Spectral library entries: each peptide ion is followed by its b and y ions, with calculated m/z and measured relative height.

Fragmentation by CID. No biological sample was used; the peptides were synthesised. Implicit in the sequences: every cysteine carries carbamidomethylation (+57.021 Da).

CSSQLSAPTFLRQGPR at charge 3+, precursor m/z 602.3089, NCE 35
175.119 1 y1
229.130 1 y4²⁺
248.070 7 b2
272.172 1 y2
307.180 1 y5²⁺
329.193 1 y3
335.102 3 b3
363.722 1 y6²⁺
437.256 3 y7²⁺
457.252 2 y4
463.161 5 b4
487.780 2 y8²⁺
536.307 21 y9²⁺
571.825 19 y10²⁺
576.245 18 b5
613.353 1 y5
615.341 100 y11²⁺
663.277 5 b6
671.883 62 y12²⁺
674.838 1 b12²⁺
726.437 3 y6
734.314 3 b7
735.912 35 y13²⁺
738.867 1 b13²⁺
767.378 1 b14²⁺
779.428 85 y14²⁺
815.904 6 b15²⁺
822.944 12 y15²⁺
831.367 1 b8
873.505 1 y7
932.414 1 b9
974.553 1 y8
1071.606 1 y9

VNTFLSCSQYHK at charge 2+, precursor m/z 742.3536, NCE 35
214.119 2 b2
284.172 8 y2
315.166 9 b3
447.235 10 y3
455.198 1 y7²⁺
462.235 5 b4
511.740 2 y8²⁺
575.294 13 y4
575.319 13 b5
585.274 7 y9²⁺
635.798 68 y10²⁺
662.326 20 y5
662.351 20 b6
669.301 4 b11²⁺
692.819 27 y11²⁺
822.356 29 y6
822.381 29 b7
909.388 100 y7
909.413 100 b8
1022.472 51 y8
1037.472 3 b9
1169.541 20 y9
1200.535 5 b10
1270.589 11 y10
1337.594 12 b11
1384.631 1 y11

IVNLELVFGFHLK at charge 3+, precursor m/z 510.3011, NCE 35
147.113 1 y1
199.132 1 y3²⁺
213.160 7 b2
260.197 1 y2
301.176 1 y5²⁺
327.203 2 b3
374.711 8 y6²⁺
397.256 4 y3
424.245 2 y7²⁺
440.287 1 b4
480.787 2 y8²⁺
544.324 1 y4
545.308 2 y9²⁺
569.329 2 b5
601.346 7 y5
601.850 7 y10²⁺
635.353 1 b11²⁺
658.872 100 y11²⁺
682.413 3 b6
708.406 20 y12²⁺
748.414 6 y6
781.482 2 b7
847.482 1 y7
928.550 1 b8
960.567 1 y8
985.572 1 b9
1089.609 1 y9
1132.640 1 b10
1269.699 1 b11